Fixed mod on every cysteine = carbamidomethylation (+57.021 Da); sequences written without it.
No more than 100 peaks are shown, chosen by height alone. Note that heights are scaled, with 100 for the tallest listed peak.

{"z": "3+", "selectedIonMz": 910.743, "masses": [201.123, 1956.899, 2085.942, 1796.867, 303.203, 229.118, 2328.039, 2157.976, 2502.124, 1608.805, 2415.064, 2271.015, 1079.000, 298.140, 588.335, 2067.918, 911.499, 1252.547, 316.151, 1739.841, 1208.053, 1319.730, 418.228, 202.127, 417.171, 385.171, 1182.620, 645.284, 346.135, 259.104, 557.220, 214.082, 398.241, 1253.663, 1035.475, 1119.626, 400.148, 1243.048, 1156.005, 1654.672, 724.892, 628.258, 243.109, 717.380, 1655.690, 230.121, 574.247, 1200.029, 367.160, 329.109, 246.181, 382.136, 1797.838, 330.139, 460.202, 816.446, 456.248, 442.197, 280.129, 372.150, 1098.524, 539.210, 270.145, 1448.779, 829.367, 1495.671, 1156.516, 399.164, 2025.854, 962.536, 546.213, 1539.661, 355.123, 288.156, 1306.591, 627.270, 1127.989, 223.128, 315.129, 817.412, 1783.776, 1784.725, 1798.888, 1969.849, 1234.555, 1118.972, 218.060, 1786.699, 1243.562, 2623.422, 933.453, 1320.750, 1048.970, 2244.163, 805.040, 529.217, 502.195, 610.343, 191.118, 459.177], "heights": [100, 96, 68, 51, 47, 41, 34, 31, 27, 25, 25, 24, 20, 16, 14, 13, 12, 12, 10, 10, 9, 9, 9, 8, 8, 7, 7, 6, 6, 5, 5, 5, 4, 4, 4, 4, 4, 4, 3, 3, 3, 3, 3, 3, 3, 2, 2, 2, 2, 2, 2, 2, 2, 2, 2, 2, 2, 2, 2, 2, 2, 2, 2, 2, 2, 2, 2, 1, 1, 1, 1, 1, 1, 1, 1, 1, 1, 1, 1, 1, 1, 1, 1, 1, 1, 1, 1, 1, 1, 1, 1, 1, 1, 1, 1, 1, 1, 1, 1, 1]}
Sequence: DLSSGNAECGMCETVFRVEGLDGVK
Confidence: 0.99
Other possibilities: none close
PTMs: only the fixed ones
Calculated mass: 2729.2095 Da
Explained intensity: 83%
Backbone bonds with an ion: 19 of 24
Protein: Uncharacterized protein (NVIE_004740, A0A060HH42)
Protein positions: 32-56
Measured neutral mass: 2729.207 Da
Peaks accounted for:
| m/z | ion |
|---|---|
| 201.123 | a2 |
| 202.127 | a2 isotope |
| 218.060 | CG internal |
| 229.118 | b2 |
| 230.121 | b2 isotope |
| 243.109 | GNA internal |
| 246.181 | y2 |
| 259.104 | SGN internal |
| 288.156 | a3 |
| 298.140 | b3-18 |
| 303.203 | y3 |
| 315.129 | NAE internal |
| 316.151 | b3 |
| 330.139 | SGNA internal |
| 346.135 | SSGN internal |
| 372.150 | GNAE internal |
| 385.171 | b4-18 |
| 418.228 | y4 |
| 442.197 | b5-18 |
| 460.202 | b5 |
| 557.220 | b6-17 |
| 574.247 | b6 |
| 588.335 | y6 |
| 627.270 | b7-18 |
| 628.258 | b7-17 |
| 645.284 | b7 |
| 717.380 | y7 |
| 724.892 | y13(2+) |
| 816.446 | y8 |
| 1079.000 | y19(2+) |
| 1119.626 | y10 |
| 1156.005 | y21-17(2+) |
| 1156.516 | y21-17(2+) isotope |
| 1208.053 | y22(2+) |
| 1319.730 | y12 |
| 1448.779 | y13 |
| 1608.805 | y14 |
| 1739.841 | y15 |
| 1796.867 | y16 |
| 1956.899 | y17 |
| 2067.918 | y18-18 |
| 2085.942 | y18 |
| 2271.015 | y20 |
| 2328.039 | y21 |
| 2415.064 | y22 |
| 2502.124 | y23 |

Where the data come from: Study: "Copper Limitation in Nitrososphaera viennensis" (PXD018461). Origin (species): Nitrososphaera viennensis EN76. Sample details: strain: EN76; material: cells; treatment: copper limitation (TETA chelator); time: 13 days; extract: TRIzol protein extract. Enzyme: trypsin. Instrument = Q Exactive Plus. The software merged each recognised isotope cluster into one peak at charge 1.